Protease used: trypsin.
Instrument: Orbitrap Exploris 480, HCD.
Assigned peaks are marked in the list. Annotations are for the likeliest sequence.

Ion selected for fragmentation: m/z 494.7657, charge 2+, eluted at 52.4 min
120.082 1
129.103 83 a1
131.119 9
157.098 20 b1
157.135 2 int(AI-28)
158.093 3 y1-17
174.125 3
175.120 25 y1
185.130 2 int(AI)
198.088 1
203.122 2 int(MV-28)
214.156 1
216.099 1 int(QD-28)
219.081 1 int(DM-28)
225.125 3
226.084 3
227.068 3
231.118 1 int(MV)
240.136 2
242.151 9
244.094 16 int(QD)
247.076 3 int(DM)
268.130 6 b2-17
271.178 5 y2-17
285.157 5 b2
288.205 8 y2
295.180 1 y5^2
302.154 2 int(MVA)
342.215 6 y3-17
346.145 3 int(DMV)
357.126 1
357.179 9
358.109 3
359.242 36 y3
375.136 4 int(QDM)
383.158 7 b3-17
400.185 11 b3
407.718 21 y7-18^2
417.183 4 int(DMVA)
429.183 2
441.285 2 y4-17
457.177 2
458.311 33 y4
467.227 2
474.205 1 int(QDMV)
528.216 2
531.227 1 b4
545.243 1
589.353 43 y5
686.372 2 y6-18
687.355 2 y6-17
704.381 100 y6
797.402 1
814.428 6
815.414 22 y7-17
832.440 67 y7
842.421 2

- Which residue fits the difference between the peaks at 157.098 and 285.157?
  Gap 128.059: glutamine (Q), residue mass 128.059.

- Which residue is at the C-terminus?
  R (arginine).

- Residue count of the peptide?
  Residues: 8.

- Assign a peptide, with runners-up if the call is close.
  (+43.01)-IQDMVAIR, 85%

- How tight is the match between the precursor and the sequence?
  The m/z calculates to 494.7659, so the error is -0.3 ppm.

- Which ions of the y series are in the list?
  y1, y2, y3, y4, y5, y6 and y7.

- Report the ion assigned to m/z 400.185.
  At m/z 400.185: b3, corresponding to the first 3 residues (IQD), charge 1+.